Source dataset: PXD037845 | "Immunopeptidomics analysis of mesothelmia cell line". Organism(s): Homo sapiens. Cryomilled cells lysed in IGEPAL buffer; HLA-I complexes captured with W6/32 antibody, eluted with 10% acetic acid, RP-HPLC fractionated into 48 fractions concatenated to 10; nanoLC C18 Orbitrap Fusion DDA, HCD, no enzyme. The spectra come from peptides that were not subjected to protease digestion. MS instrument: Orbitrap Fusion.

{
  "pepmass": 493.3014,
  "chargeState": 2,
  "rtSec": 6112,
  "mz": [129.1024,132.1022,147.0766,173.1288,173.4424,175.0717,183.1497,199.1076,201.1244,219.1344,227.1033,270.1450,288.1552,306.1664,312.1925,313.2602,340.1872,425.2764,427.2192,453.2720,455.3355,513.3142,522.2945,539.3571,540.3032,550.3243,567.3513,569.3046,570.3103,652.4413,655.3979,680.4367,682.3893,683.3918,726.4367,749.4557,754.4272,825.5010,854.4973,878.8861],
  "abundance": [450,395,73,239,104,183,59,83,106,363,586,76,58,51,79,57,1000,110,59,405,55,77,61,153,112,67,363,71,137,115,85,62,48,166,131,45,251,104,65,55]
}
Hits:
1. KVPEIISSI, probability 90%
2. DLKPLLSSL, probability 5%
The evidence is split between these peptides.
Modified residues: none; Theoretical neutral mass: 984.5855 Da; Mass error: +2.7 ppm; Bond coverage: 4 of 8; Taxon: Homo sapiens; Stretches of unproven order: K1-I5
Annotated peaks for the first candidate: {"y(1)": 132.1022, "y(2)-H2O": 201.1244, "y(2)": 219.1344, "y(3)-H2O": 288.1552, "y(3)": 306.1664, "int PEI": 340.1872, "int PEII": 453.2720, "a(5)": 539.3571, "int PEIIS": 540.3032, "b(5)-NH3": 550.3243, "b(5)": 567.3513, "a(6)": 652.4413, "b(6)": 680.4367, "b(7)-H2O": 749.4557, "b(8)": 854.4973}